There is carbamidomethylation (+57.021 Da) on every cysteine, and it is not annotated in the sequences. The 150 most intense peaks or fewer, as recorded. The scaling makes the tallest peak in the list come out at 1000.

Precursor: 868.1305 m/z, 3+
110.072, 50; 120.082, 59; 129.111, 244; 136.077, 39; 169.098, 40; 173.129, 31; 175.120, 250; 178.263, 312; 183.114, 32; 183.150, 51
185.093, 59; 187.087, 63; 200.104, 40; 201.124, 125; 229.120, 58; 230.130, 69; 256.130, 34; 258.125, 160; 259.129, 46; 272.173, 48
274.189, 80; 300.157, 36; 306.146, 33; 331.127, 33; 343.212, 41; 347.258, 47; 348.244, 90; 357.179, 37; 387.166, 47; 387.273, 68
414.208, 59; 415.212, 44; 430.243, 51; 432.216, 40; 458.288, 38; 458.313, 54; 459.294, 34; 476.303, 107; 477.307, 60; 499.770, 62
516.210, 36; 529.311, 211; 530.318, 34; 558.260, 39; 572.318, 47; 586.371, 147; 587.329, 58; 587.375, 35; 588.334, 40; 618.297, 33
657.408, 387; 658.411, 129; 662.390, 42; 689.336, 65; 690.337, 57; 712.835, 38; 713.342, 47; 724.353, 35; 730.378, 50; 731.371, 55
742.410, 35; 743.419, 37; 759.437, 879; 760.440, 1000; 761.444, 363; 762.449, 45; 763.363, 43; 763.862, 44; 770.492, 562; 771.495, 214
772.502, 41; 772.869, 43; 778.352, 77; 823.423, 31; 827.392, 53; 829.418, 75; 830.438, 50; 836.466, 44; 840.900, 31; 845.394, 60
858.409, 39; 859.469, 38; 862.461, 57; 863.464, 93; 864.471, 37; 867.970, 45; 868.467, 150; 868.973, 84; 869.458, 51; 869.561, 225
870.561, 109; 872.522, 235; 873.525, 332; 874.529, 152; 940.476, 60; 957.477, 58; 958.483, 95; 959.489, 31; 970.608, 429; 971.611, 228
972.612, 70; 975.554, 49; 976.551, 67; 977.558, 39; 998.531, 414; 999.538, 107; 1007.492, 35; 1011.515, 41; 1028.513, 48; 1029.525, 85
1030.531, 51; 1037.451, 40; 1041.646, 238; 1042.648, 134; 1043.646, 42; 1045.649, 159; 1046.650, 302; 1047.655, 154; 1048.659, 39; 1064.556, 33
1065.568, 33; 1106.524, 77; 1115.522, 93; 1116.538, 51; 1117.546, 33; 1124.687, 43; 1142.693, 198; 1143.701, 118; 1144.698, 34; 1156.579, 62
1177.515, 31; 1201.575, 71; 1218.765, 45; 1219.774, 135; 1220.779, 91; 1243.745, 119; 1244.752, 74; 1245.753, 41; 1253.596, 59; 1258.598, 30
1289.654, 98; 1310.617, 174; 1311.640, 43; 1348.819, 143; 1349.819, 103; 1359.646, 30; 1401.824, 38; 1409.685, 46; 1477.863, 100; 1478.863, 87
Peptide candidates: {"EVASKTNDIAGDGTTTATVLAQAIVR": 0.99}
Mods: none
Calculated monoisotopic mass: 2601.3610 Da
Precursor mass error: +3.3 ppm
Share of listed intensity explained: 31%
Protein match: Chaperonin GroEL 1 (groEL1, Q2KBZ7)
Order not shown by the fragments: E1-V2, S4-N7, D8-I9, G11-D12, T18-V19
Annotation: 175.120 y1+ | 201.124 a2+ | 229.120 b2+ | 274.189 y2+ | 300.157 b3+ | 331.127 internal-TND | 357.179 b7-NH3++ | 387.273 y3+ | 458.313 y4+ | 586.371 y5+ | 587.375 y5+ isotope | 657.408 y6+ | 658.411 y6+ isotope | 730.378 b7+ | 770.492 y7+ | 771.495 y7+ isotope | 772.502 y7+ 2nd isotope | 827.392 b8-H2O+ | 858.409 b18-H2O++ | 862.461 precursor-NH3+++ | 940.476 b9-H2O+ | 958.483 b9+ | 959.489 b9+ isotope | 970.608 y9+ | 971.611 y9+ isotope | 972.612 y9+ 2nd isotope | 1011.515 b10-H2O+ | 1029.525 b10+ | 1030.531 b10+ isotope | 1041.646 y10+ | 1042.648 y10+ isotope | 1043.646 y10+ 2nd isotope | 1124.687 y11-H2O+ | 1142.693 y11+ | 1143.701 y11+ isotope | 1144.698 y11+ 2nd isotope | 1201.575 b12+ | 1243.745 y12+ | 1244.752 y12+ isotope | 1245.753 y12+ 2nd isotope | 1258.598 b13+ | 1359.646 b14+ | 1401.824 y14+

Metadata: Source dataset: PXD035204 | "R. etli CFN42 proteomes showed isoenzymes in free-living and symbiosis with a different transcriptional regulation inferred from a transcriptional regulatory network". Taxonomy: Rhizobium etli CFN 42. Comparative proteomics of Rhizobium etli CFN42 grown free-living for 6 h in ammonium-succinate minimal medium versus bacteroids isolated from Phaseolus vulgaris nodules at 18 days post-inoculation. Protein profiles were used to identify condition-specific isoenzymes and to infer transcriptional regulatory networks for each state. Conditions of this sample: strain: CFN42; material: bacteroids from root nodules; setting: symbiosis with Phaseolus vulgaris; time: 18 days post-inoculation. Protease: trypsin. Fragmentation was carried out by HCD, with LTQ as the instrument.